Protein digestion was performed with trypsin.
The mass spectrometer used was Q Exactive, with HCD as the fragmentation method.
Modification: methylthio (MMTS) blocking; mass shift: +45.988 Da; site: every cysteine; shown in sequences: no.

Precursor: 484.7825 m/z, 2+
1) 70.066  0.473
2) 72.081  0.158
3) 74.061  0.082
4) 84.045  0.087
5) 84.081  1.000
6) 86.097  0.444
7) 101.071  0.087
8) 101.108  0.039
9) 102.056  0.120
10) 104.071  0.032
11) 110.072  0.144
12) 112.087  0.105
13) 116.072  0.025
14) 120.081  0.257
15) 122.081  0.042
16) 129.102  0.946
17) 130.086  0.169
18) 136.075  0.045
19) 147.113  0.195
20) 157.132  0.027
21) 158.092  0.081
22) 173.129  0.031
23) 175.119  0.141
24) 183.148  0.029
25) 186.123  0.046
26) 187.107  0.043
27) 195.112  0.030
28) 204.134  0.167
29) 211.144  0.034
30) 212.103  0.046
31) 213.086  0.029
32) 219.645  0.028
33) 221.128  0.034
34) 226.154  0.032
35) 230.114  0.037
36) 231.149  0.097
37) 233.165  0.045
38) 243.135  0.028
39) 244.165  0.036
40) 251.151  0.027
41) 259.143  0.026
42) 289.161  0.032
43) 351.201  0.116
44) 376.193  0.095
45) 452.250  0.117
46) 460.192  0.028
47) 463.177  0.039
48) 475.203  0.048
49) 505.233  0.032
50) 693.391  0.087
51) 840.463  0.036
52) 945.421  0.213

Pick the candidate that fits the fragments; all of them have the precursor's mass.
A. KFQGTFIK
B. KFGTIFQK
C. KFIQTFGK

C.

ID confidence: near certain, 99%
Explained peaks:
ion	m/z
imm(K-NH3)	84.081
y(1)-H2O	129.102
imm(L/I)	86.097
imm(F)	120.081
y(1)	147.113
y(1)-NH3	130.086
y(2)	204.134
y(4)	452.250
y(3)	351.201
imm(Q-NH3)	84.045
imm(Q)	101.071
y(6)	693.391
imm(T)	74.061
y(2)-H2O	186.123
y(2)-NH3	187.107
a(1)	101.108
y(7)	840.463
b(2)-NH3	259.143